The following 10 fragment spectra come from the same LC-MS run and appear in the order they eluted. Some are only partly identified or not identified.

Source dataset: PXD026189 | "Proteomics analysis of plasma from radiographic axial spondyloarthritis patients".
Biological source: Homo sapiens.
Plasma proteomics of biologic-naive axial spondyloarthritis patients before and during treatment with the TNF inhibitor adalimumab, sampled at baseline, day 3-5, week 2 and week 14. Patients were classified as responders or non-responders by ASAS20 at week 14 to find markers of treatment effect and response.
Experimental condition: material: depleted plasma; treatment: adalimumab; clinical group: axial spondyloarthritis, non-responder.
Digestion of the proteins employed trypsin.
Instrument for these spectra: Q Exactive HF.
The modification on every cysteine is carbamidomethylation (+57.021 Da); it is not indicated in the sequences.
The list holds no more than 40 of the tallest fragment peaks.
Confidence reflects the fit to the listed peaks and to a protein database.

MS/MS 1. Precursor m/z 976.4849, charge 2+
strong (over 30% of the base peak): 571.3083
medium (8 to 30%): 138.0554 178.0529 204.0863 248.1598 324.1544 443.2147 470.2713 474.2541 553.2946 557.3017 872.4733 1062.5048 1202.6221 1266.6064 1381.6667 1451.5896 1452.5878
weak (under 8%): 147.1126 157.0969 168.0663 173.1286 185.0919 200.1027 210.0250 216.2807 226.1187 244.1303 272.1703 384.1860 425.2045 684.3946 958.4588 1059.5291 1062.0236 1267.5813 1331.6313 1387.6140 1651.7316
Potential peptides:
1) YLDKTEQW[+15.9949]STLPPETK | moderate
Peak labels: y1 (147.1126), int DK (244.1303), y2 (248.1598), int PPE (324.1544), int PPET (425.2045), y4 (474.2541), y5-18 (553.2946), y5 (571.3083), y6 (684.3946), y8 (872.4733), b8-18 (1062.5048), y10 (1202.6221), y11 (1331.6313), b11 (1381.6667)

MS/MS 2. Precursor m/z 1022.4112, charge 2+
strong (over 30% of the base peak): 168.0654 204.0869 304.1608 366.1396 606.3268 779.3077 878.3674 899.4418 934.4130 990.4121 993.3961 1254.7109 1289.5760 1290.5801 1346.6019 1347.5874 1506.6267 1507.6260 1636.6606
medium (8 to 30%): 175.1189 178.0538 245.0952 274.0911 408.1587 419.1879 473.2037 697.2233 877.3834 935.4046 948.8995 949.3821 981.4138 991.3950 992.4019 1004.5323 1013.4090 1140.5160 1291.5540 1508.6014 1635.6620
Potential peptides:
1) M[+15.9949]PYECGPSLDVCAQ[+0.9840]DER | strong
Mods: oxidation on M1 and deamidation on Q14 | Calculated mass: 2042.8020 Da | Precursor mass error: +2.9 ppm | Share of listed intensity explained: 46% | From protein: Complement component C7 (C7, P10643)
Peak labels: y1 (175.1189), b2 (245.0952), y2 (304.1608), b3 (408.1587), y3 (419.1879), b4-64 (473.2037), b5 (697.2233), y6 (779.3077), y7 (878.3674), y16^2 (948.8995), precursor-64^2 (990.4121), y8 (993.3961), precursor-18^2 (1013.4090), y11 (1290.5801), y12 (1347.5874), y13 (1507.6260), y14 (1636.6606)

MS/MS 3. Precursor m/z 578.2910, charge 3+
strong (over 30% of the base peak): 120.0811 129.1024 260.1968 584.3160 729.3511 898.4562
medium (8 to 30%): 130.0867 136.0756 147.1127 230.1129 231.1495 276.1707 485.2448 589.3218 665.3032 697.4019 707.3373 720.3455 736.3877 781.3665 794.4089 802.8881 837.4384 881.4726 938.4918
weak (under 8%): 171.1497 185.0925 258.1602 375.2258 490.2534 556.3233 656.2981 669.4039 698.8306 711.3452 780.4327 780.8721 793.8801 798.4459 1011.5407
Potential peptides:
1) KFPSGTFEQVSQLVK with a calcium ion in place of two protons (+37.947 Da); the site is not settled | weak
Peak labels: imm F (120.0811), y1-18 (129.1024), y1-17 (130.0867), y1 (147.1127), b2-18 (258.1602), b2 (276.1707), y13-18^2 (720.3455), y13^2 (729.3511), b14^2 (793.8801), y14^2 (802.8881)

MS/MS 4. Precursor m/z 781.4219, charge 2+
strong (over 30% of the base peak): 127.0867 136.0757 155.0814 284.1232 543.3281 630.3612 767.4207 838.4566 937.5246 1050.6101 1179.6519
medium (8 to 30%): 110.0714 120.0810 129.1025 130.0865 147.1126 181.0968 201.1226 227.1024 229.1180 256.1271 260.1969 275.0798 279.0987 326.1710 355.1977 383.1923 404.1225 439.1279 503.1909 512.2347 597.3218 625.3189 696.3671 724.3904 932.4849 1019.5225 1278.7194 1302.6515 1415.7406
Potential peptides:
1) GPEVQ[+0.9840]LVAHSPWLK | very strong
Mods: deamidation on Q5 | Calculated mass: 1560.8300 Da | Precursor mass error: -0.5 ppm | Share of listed intensity explained: 86%
Peak labels: imm H (110.0714), a2 (127.0867), y1-18 (129.1025), y1-17 (130.0865), y1 (147.1126), b2 (155.0814), int EV-28 (201.1226), int PE (227.1024), int EV (229.1180), a3 (256.1271), y2 (260.1969), b3 (284.1232), int PEV (326.1710), a4 (355.1977), b4 (383.1923), b5 (512.2347), y4 (543.3281), a6 (597.3218), b6 (625.3189), y5 (630.3612), b7 (724.3904), y6 (767.4207), y7 (838.4566), b9 (932.4849), y8 (937.5246), b10 (1019.5225), y9 (1050.6101), y10 (1179.6519), y11 (1278.7194), b12 (1302.6515), b13 (1415.7406)

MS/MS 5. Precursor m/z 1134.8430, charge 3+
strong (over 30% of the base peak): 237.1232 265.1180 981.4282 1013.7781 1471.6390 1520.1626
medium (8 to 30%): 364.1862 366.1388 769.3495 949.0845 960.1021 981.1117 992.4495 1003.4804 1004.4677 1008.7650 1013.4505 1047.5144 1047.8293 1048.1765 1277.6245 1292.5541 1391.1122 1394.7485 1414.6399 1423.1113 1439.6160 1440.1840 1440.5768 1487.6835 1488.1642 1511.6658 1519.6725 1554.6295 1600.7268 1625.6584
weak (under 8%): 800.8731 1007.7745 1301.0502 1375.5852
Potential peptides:
1) TYVPPPFSQDLFTFHADM[+15.9949]CQ[+0.9840]SQNEELQR | very weak
2) TYVPPPFSQDLFTFHADM[+15.9949]CQSQNEELQ[+0.9840]R | very weak
3) TYVPPPFSQDLFTFHADM[+15.9949]CQSQ[+0.9840]NEELQR | very weak
4) TYVPPPFSQDLFTFHADM[+15.9949]CQSQN[+0.9840]EELQR | very weak
From protein: Afamin (AFM, P43652)
Peak labels (best match): a2 (237.1232), b2 (265.1180), b3 (364.1862), y8 (1003.4804), y25^3 (1013.7781), y10 (1292.5541), y21^2 (1301.0502), y11-64 (1375.5852), y23-64^2 (1391.1122), y23^2 (1423.1113), y24^2 (1471.6390), y25-64^2 (1488.1642), y25^2 (1520.1626), y13 (1625.6584)

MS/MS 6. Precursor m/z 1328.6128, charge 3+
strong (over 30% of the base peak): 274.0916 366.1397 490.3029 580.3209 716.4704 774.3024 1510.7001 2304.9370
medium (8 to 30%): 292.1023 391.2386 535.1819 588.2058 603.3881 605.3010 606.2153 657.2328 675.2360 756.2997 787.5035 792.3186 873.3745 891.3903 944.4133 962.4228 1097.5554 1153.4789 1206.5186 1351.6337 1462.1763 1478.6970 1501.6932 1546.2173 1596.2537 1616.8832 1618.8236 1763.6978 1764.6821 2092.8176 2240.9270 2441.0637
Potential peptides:
1) CSGTEASVVAPPPVVLLPDVETPSEEDCM[+15.9949]FGN[+0.9840]GKGYR picked at isotope +2 | strong
Mods: oxidation on M29 and deamidation on N32 | Calculated mass: 3980.8118 Da | Share of listed intensity explained: 61% | From protein: Plasminogen (PLG, P00747)
Peak labels: int PPPVV (490.3029), b5 (535.1819), y5 (580.3209), b6-18 (588.2058), int PPPVVL (603.3881), b6 (606.2153), b7-18 (675.2360), b8-18 (774.3024), b8 (792.3186), b9-18 (873.3745), b9 (891.3903), b10-18 (944.4133), b10 (962.4228), y26^2 (1462.1763), y27-64^2 (1478.6970), y27-18^2 (1501.6932), y27^2 (1510.7001), y28^2 (1546.2173), y15 (1763.6978), y20-64 (2240.9270), y20 (2304.9370)

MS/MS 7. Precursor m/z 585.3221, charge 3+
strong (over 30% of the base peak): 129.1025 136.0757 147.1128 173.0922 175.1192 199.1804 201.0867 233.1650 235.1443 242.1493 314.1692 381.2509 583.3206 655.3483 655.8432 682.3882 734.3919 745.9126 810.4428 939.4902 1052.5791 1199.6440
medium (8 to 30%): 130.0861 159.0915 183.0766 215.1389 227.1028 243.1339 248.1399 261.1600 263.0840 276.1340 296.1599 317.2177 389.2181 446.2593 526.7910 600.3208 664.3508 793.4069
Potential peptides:
1) EALIQFLEQVHQ[+0.9840]GIK | very strong
Mods: deamidation on Q12 | Calculated mass: 1752.9410 Da | Precursor mass error: +2.0 ppm | Share of listed intensity explained: 74% | From protein: Carboxypeptidase N catalytic chain (CPN1, P15169)
Peak labels: y1-18 (129.1025), y1-17 (130.0861), y1 (147.1128), a2 (173.0922), b2-18 (183.0766), b2 (201.0867), int LE-28 (215.1389), int FL-28 (233.1650), int IQ (242.1493), int LE (243.1339), int QF-28 (248.1399), int FL (261.1600), int QF (276.1340), b3-18 (296.1599), b3 (314.1692), y3 (317.2177), int IQF (389.2181), y4 (446.2593), y9^2 (526.7910), y5 (583.3206), y10^2 (600.3208), y11-18^2 (655.3483), y11-17^2 (655.8432), y11^2 (664.3508), y6 (682.3882), y7-17 (793.4069), y7 (810.4428), y8 (939.4902), y9 (1052.5791), y10 (1199.6440)

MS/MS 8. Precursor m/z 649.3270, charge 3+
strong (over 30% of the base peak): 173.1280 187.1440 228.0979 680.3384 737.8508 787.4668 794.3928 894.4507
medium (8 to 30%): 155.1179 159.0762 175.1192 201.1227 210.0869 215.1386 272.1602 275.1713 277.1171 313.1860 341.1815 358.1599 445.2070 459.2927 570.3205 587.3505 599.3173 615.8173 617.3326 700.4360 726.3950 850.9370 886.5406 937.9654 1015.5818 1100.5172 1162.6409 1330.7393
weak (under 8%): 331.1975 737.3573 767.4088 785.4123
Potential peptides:
1) ASSIIDELFQ[+0.9840]DRFFTR | strong
Mods: deamidation on Q10 | Calculated mass: 1944.9581 Da | Precursor mass error: +0.5 ppm | Share of listed intensity explained: 50% | From protein: Clusterin (CLU, P10909)
Peak labels: b2 (159.0762), int SI-28 (173.1280), y1 (175.1192), int SI (201.1227), b3-18 (228.0979), int FQ[+0.9840] (277.1171), b4-18 (341.1815), int IDE (358.1599), y9^2 (615.8173), y10^2 (680.3384), y11^2 (737.8508), y12^2 (794.3928), y13^2 (850.9370), y14^2 (894.4507), y15^2 (937.9654), y8-17 (1100.5172)

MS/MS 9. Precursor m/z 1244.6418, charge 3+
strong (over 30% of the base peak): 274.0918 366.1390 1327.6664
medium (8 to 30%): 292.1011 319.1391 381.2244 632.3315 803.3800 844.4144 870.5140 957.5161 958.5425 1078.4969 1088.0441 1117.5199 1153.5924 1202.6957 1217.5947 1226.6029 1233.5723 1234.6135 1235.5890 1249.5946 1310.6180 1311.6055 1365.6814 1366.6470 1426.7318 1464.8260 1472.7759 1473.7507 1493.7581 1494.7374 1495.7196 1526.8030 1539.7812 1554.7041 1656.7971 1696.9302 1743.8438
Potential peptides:
1) STTDNDIALLHLAQ[+0.9840]PATLSQTIVPICLPDSGLAER | very weak
2) STTDNDIALLHLAQPATLSQ[+0.9840]TIVPICLPDSGLAER | very weak
Peak labels (best match): y6 (632.3315), y8 (844.4144), y9 (957.5161), b21-18^2 (1088.0441), y10 (1117.5199), b22^2 (1153.5924), y12-17 (1310.6180), y12 (1327.6664), b13 (1365.6814), y13 (1426.7318), b14 (1494.7374)

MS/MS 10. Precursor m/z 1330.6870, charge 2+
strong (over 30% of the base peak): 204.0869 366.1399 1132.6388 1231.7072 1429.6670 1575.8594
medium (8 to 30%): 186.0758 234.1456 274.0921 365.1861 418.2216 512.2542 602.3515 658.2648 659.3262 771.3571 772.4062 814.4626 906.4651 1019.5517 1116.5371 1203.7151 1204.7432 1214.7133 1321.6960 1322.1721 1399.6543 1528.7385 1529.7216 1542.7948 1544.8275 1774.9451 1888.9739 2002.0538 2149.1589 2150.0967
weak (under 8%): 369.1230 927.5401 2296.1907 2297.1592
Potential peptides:
1) FNRPFLMIIVPTDTQ[+0.9840]NIFFMSK | moderate
2) FNRPFLMIIVPTDTQN[+0.9840]IFFMSK | very weak
From protein: Alpha-1-antichymotrypsin (SERPINA3, P01011)
Peak labels (best match): y2 (234.1456), y3 (365.1861), b3 (418.2216), y4 (512.2542), int PTDTQ[+0.9840]N (658.2648), y5 (659.3262), y6 (772.4062), b7 (906.4651), b8 (1019.5517), y9 (1116.5371), b9 (1132.6388), a10 (1203.7151), b10 (1231.7072), precursor-18^2 (1321.6960), precursor-17^2 (1322.1721), y12 (1429.6670), y13 (1528.7385), b13 (1544.8275), b15 (1774.9451), b16 (1888.9739), b17 (2002.0538), b19 (2296.1907)